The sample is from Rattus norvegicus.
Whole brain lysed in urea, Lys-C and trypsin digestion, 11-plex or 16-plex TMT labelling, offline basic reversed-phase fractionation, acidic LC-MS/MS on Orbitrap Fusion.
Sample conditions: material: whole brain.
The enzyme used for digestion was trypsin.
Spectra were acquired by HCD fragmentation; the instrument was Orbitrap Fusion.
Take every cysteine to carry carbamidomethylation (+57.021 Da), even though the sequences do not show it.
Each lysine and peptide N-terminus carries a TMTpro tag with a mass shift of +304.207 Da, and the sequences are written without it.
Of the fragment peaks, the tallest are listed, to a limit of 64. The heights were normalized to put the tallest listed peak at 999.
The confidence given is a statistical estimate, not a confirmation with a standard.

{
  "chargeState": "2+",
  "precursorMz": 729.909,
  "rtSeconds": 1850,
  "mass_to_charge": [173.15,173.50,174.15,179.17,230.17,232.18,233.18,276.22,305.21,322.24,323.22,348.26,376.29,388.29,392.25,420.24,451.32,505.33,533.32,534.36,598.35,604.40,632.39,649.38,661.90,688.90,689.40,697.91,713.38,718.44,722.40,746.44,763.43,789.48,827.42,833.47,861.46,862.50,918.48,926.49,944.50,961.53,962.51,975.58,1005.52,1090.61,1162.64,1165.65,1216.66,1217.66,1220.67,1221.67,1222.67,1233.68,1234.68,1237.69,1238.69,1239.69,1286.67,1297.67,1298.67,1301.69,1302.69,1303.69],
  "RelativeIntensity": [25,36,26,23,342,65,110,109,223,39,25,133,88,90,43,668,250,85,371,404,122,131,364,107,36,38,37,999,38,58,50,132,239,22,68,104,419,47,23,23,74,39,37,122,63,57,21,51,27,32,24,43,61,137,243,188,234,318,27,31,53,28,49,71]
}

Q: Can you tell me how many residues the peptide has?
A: 7 residues.

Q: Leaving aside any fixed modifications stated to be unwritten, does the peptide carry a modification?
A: Yes, the peptide is modified: oxidation on M6.

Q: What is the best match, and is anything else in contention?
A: DLVNDM(ox)K (firm, 99%)

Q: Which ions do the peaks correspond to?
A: {"697.91": "parent-CH4SO++", "420.24": "b1", "861.46": "b5", "534.36": "y2-CH4SO", "533.32": "b2", "632.39": "b3", "451.32": "y1", "763.43": "y4-CH4SO", "305.21": "tag ion", "746.44": "b4", "604.40": "a3", "975.58": "y6-CH4SO", "598.35": "y2", "649.38": "y3-CH4SO", "833.47": "a5", "505.33": "a2", "944.50": "b6-CH4SO", "827.42": "y4", "718.44": "a4", "862.50": "y5-CH4SO", "392.25": "a1", "713.38": "y3", "926.49": "y5"}

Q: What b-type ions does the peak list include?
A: b1, b2, b3, b4 and b5.

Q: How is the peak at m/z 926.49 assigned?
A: The ion at m/z 926.49 is y5, corresponding to the last 5 residues (VNDMK), charge 1+.

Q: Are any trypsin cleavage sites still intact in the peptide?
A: None present.

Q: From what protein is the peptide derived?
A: Annexin A5 (Anxa5, P14668), residues 62 to 68.